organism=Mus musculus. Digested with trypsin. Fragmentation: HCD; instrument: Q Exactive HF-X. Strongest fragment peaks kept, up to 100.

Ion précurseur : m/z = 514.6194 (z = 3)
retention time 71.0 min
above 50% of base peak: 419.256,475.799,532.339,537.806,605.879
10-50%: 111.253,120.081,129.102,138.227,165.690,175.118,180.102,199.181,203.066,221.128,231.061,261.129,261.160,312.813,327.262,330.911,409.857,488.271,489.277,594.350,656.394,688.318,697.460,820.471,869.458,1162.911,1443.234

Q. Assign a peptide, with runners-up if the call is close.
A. DDTFLLPAPLQRR
Match confidence: confident, 99%

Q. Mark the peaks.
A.
m/z 120.081: imm F
m/z 175.118: y1
m/z 203.066: a2
m/z 231.061: b2
m/z 261.160: FL internal
m/z 419.256: y7^2
m/z 475.799: y8^2
m/z 532.339: y9^2
m/z 605.879: y10^2
m/z 656.394: y11^2
m/z 820.471: y7-17

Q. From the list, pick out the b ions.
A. b2.

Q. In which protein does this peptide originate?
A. TATA-box binding protein associated factor 4 (Taf4, E9QAP7), residues 826 to 838.

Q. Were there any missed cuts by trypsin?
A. Missed cleavages: 1; C-terminal to R12.

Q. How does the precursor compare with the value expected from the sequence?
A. The error is +0.1 ppm, given a calculated m/z of 514.6193.